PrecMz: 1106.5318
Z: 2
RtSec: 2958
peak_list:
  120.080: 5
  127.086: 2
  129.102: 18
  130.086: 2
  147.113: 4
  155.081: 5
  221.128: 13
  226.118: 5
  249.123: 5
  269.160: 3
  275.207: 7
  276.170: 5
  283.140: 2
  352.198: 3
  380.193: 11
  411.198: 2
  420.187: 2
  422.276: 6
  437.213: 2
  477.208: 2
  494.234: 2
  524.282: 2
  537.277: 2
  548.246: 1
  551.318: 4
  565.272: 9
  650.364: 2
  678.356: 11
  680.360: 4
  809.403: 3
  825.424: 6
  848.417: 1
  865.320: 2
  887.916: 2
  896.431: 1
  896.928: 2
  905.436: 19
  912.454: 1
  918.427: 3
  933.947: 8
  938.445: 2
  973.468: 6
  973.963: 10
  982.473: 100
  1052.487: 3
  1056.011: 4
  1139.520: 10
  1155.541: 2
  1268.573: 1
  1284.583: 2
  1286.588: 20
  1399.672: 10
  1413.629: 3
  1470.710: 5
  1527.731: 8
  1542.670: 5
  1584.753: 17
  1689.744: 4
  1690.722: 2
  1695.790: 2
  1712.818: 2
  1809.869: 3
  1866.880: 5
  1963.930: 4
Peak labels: imm(F) 120.080 | int. PG-CO 127.086 | y1-H2O 129.102 | y1-NH3 130.086 | y1 147.113 | int. PG 155.081 | a2 221.128 | int. PQ 226.118 | b2 249.123 | y2 275.207 | int. FK 276.170 | int. GPQ 283.140 | int. PGPQ 380.193 | int. PQGGA 411.198 | y3 422.276 | int. PGPQG 437.213 | int. PGPQGG 494.234 | int. PQGGAI 524.282 | y4 551.318 | y5 680.360 | y6 809.403 | y16-H2O^2+ 896.431 | y16-NH3^2+ 896.928 | y16^2+ 905.436 | y17^2+ 933.947 | y7 938.445 | y18-H2O^2+ 973.468 | y18-NH3^2+ 973.963 | y18^2+ 982.473 | y8 1052.487 | y19^2+ 1056.011 | y9 1139.520 | y10-H2O 1268.573 | y10 1286.588 | y11 1399.672 | y12 1470.710 | y13 1527.731 | y14 1584.753 | y15-NH3 1695.790 | y15 1712.818 | y16 1809.869 | y17 1866.880 | y18 1963.930
Best match: TFPGPQGGAIFSNEEEEFKK (confidence 0.99)
PTMs: none; Molecular formula: C100H146N24O33; Calculated mass: 2211.0484 Da; Precursor mass error: +0.3 ppm; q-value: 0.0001; Neutral mass: 2211.049 Da

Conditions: Recorded for this sample: organism: Metallosphaera javensis; material: whole cells; treatment: none (host monoculture). Peptides were produced with trypsin as the protease. Instrument used: Orbitrap Exploris 480. Fragmentation used: HCD.